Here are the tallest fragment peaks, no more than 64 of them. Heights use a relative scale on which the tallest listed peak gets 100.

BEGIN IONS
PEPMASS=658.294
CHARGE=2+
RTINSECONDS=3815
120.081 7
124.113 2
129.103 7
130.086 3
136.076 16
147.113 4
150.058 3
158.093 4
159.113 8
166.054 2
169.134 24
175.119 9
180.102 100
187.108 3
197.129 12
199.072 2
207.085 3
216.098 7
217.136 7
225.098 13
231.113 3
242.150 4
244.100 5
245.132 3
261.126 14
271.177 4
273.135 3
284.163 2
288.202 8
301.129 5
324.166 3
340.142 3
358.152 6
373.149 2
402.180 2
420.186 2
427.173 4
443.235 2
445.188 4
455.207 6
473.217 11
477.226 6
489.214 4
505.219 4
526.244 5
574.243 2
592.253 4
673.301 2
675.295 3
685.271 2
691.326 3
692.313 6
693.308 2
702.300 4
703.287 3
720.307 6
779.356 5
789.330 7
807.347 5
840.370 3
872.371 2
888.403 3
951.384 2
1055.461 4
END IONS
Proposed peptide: LM(ox)SQFGYHSVM
Estimated probability: 80%
Close rivals: something unlisted, probability 20%
Neutral mass: 1314.573 Da
Fragment annotation: imm. Y at 136.076, b(2) at 261.126, b(2)-CH4SO at 197.129, y(4) at 473.217, imm. F at 120.081, y(4)-H2O at 455.207, y(9) at 1055.461, y(1) at 150.058, y(6)-H2O at 675.295, y(7) at 840.370, b(3)-CH4SO at 284.163, y(6) at 693.308

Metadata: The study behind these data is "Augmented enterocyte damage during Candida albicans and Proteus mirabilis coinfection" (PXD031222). Species listed for the study: Candida albicans and Proteus mirabilis HI4320. The sample: strain: HI4320; medium: KBM cell culture medium; treatment: none (unconditioned medium); time: 5 h. The digest was prepared with trypsin. MS/MS acquired on Q Exactive HF.